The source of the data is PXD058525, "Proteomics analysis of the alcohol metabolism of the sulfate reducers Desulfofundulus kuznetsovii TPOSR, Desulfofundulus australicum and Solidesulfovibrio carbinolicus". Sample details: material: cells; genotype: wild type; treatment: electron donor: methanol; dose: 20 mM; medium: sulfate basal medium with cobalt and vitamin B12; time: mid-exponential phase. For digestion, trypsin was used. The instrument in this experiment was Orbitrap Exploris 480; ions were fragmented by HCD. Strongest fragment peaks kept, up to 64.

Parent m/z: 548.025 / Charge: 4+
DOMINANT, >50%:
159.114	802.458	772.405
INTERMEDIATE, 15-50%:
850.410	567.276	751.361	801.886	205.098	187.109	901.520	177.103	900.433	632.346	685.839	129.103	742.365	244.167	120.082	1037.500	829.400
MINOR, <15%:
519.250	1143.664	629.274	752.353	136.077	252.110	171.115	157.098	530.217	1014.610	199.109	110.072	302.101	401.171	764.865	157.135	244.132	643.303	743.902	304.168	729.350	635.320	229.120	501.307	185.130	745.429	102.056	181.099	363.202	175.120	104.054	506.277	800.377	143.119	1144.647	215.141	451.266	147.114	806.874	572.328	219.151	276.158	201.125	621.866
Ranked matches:
1. SVGFVPTMGYLHAGHESLMR (confidence 0.99)
Modifications: none; Chemical formula: C97H149N27O27S2; Share of listed intensity explained: 57%; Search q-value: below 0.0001; Protein: Pantothenate synthetase (panC, A0A4P6HHX6); Position in protein: 23-42
What each peak is:
- 175.120: y1
- 506.277: y4
- 635.320: y5
- 829.400: y7
- 900.433: y8
- 1037.500: y9
- 519.250: y9(2+)
- 685.839: y12(2+)
- 751.361: y13(2+)
- 801.886: y14(2+)
- 850.410: y15(2+)
- 567.276: y15(3+)
- 187.109: b2
- 244.132: b3
- 159.114: a2
- 129.103: int VG-CO
- 157.098: int VG
- 171.115: int PT-CO
- 177.103: int GF-CO
- 181.099: int PT-H2O
- 199.109: int PT
- 201.125: int SL
- 205.098: int GF
- 304.168: int VGF
- 102.056: immonium E
- 104.054: immonium M
- 110.072: immonium H
- 120.082: immonium F
- 136.077: immonium Y